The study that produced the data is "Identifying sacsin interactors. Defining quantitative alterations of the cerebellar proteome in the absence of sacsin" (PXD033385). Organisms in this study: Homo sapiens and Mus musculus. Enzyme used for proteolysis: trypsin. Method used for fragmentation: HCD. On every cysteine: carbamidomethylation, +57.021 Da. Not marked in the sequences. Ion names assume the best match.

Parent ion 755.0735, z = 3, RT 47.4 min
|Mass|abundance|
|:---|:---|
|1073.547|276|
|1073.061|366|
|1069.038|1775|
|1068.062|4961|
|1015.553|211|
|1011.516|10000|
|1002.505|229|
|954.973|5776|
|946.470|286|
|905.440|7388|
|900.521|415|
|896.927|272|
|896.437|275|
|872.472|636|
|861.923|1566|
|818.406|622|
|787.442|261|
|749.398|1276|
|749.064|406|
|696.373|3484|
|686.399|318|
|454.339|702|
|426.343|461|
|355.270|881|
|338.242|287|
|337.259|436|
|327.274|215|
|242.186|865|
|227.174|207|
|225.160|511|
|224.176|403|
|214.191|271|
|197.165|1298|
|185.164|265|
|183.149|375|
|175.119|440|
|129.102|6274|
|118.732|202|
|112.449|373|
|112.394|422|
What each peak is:
m/z 175.119: y1
m/z 686.399: y6
m/z 787.442: y7
m/z 900.521: y8
m/z 1015.553: y9
m/z 696.373: y12^2
m/z 818.406: y14^2
m/z 861.923: y15^2
m/z 905.440: y16^2
m/z 954.973: y17^2
m/z 1011.516: y18^2
m/z 1068.062: y19^2
m/z 242.186: b2
m/z 355.270: b3
m/z 454.339: b4
m/z 872.472: b8
m/z 896.437: y16-H2O^2
m/z 896.927: y16-NH3^2
m/z 1002.505: y18-H2O^2
m/z 224.176: b2-H2O
m/z 225.160: b2-NH3
m/z 337.259: b3-H2O
m/z 338.242: b3-NH3
m/z 214.191: a2
m/z 327.274: a3
m/z 426.343: a4
m/z 749.064: precursor-H2O^3
m/z 749.398: precursor-NH3^3
m/z 227.174: internal LL
Suggested sequence: KLLVSSEDYGRDLTGVQNLR, 0.99
Chemical formula: C97H163N29O33
Precursor mass error: +0.8 ppm
Cleavages seen: 12 of 19
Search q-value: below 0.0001
From protein: Spectrin alpha chain, non-erythrocytic 1 (Sptan1, P16546)
Position in protein: 1784-1803
Measured neutral mass: 2262.199 Da